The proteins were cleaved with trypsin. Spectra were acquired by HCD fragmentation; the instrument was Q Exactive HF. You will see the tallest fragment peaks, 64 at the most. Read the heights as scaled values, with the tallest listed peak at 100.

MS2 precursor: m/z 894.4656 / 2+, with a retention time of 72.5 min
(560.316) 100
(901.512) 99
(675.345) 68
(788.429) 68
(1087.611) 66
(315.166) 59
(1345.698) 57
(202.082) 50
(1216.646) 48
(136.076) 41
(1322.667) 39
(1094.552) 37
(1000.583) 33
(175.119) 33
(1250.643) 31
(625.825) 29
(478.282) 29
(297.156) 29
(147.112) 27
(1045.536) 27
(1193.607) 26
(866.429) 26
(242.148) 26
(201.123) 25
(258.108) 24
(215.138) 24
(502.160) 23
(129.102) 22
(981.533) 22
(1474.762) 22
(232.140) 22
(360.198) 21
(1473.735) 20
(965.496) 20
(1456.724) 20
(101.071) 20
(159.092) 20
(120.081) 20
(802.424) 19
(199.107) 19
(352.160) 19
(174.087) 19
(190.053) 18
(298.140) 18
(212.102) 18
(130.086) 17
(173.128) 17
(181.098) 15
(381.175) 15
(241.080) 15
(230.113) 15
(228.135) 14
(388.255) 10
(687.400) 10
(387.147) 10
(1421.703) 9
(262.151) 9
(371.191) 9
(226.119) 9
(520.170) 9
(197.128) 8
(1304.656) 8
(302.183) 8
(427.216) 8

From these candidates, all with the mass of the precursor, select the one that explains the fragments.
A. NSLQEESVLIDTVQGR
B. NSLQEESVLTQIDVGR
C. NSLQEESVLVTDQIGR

Chosen: A (NSLQEESVLIDTVQGR). b and y ions that find a matching peak: 14 for A, 11 for B and 11 for C.

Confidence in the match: high, 90%
Matched peaks:
* 101.071 = immonium Q
* 173.128 = int. SL-CO
* 174.087 = a(2)
* 175.119 = y(1)
* 201.123 = int. SL
* 202.082 = b(2)
* 228.135 = int. VQ
* 230.113 = int. QE-CO
* 232.140 = y(2)
* 242.148 = int. LQ
* 258.108 = int. QE
* 297.156 = b(3)-H2O
* 298.140 = b(3)-NH3
* 315.166 = b(3)
* 360.198 = y(3)
* 371.191 = int. LQE
* 560.316 = y(5)
* 675.345 = y(6)
* 788.429 = y(7)
* 901.512 = y(8)
* 1000.583 = y(9)
* 1087.611 = y(10)
* 1216.646 = y(11)
* 1345.698 = y(12)
* 1456.724 = y(13)-NH3
* 1473.735 = y(13)